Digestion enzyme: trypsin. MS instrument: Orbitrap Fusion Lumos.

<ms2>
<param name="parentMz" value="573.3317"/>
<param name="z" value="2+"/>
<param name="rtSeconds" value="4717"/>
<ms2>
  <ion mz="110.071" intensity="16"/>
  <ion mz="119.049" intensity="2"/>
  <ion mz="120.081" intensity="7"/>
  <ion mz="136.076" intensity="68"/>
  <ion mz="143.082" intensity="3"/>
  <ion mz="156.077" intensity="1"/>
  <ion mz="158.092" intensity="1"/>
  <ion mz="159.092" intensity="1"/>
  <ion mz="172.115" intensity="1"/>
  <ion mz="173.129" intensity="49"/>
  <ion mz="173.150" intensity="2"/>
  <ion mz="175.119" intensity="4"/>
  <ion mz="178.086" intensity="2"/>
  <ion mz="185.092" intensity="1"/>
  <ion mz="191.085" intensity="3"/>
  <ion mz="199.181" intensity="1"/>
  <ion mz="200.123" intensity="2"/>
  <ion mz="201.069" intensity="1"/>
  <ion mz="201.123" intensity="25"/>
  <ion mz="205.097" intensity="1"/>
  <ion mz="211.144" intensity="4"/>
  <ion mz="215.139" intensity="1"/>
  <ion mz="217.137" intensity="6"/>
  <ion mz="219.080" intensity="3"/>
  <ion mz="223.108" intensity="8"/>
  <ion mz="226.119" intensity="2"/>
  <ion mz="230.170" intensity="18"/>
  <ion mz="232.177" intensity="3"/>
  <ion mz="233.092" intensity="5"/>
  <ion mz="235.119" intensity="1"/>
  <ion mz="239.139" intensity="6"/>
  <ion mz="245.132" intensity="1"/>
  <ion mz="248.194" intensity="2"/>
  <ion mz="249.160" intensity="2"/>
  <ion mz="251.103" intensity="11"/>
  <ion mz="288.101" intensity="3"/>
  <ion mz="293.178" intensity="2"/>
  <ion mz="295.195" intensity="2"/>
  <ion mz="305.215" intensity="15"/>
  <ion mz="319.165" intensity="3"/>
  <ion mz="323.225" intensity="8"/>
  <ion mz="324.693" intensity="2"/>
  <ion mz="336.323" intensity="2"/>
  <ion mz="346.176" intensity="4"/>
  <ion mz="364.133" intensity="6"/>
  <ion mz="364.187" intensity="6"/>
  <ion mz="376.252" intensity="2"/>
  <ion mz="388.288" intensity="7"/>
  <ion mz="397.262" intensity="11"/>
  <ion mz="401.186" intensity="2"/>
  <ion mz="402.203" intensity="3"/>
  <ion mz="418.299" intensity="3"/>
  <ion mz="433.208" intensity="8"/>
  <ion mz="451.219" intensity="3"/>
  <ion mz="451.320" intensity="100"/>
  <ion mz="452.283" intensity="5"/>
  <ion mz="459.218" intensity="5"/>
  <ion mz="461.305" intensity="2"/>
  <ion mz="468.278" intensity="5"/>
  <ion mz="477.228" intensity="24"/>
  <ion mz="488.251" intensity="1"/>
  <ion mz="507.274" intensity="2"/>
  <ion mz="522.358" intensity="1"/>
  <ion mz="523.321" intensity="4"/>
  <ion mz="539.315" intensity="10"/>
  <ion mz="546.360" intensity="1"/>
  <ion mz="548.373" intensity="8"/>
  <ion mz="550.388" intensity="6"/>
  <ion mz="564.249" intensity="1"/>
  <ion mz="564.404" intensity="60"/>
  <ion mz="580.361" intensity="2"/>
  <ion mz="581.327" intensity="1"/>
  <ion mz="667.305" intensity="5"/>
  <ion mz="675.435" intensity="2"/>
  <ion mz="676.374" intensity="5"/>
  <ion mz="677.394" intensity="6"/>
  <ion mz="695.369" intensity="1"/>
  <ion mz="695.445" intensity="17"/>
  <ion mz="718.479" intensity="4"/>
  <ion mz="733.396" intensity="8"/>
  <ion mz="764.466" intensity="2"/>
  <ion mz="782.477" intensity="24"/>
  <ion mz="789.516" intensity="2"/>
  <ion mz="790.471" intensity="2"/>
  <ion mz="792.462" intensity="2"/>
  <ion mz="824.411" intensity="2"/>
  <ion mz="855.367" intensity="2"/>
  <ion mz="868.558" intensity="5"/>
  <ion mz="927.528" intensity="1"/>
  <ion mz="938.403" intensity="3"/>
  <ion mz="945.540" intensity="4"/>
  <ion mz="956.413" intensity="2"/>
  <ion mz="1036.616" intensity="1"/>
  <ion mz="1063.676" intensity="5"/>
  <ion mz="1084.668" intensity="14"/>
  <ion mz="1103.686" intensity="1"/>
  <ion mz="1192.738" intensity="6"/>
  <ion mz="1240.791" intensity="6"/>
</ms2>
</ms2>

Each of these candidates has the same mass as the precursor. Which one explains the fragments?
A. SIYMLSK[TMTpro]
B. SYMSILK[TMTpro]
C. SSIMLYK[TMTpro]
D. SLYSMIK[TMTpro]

D (SLYSMIK[TMTpro]). Tally of matched b and y ions: 5 for A, 3 for B, 1 for C and 8 for D.

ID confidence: 0.98
Explained peaks:
y1	451.320
Y immonium	136.076
y2	564.404
a2	173.129
b2	201.123
y4	782.477
y3	695.445
whole tag	305.215
int. YS	251.103
int. YS-CO	223.108
b4-H2O	433.208
b3	364.187
int. MI-CO	217.137
int. YS-H2O	233.092
y5	945.540
b3-H2O	346.176
int. SM	219.080
int. SM-CO	191.085
b4	451.219
y4-H2O	764.466
int. SM-H2O	201.069
b5-H2O	564.249
y5-H2O	927.528
int. MI	245.132